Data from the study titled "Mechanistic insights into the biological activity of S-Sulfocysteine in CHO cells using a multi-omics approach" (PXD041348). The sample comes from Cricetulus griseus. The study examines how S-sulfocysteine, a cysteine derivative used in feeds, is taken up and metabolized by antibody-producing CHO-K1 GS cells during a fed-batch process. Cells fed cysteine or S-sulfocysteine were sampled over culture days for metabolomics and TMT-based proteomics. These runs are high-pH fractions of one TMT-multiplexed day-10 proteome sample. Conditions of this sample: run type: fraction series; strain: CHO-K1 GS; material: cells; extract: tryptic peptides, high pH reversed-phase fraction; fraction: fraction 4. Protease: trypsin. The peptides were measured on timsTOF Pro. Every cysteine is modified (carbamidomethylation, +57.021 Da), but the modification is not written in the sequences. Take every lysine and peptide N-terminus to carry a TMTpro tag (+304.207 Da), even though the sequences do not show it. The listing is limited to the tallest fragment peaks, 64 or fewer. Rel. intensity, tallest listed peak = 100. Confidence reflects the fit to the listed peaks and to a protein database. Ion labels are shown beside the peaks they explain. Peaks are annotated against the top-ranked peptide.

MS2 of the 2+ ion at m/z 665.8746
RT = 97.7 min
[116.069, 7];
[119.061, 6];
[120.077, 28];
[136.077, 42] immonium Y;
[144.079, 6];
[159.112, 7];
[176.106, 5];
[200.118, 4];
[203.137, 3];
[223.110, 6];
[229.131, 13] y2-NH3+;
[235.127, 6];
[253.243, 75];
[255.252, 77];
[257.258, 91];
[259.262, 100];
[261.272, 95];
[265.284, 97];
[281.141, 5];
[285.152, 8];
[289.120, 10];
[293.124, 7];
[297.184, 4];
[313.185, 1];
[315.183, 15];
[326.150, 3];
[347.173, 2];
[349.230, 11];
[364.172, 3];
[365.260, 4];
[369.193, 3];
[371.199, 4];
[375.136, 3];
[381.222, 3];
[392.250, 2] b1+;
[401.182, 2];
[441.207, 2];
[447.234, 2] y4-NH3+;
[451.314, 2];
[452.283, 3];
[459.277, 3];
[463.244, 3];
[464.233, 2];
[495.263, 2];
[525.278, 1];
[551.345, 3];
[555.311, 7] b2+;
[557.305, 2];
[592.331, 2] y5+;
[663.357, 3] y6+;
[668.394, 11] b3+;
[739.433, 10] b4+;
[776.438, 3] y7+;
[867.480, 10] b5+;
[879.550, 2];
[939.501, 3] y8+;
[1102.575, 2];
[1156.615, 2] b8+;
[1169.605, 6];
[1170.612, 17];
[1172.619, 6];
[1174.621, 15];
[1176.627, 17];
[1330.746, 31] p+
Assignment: SYLAQFAAR, probable, 90%
Modifications: only the fixed ones | Chemical formula: C55[13C]7H96N14[15N]2O16 | Monoisotopic mass: 1329.7366 Da | Backbone bonds with an ion: 6 of 8 | Neutral mass: 1329.735 Da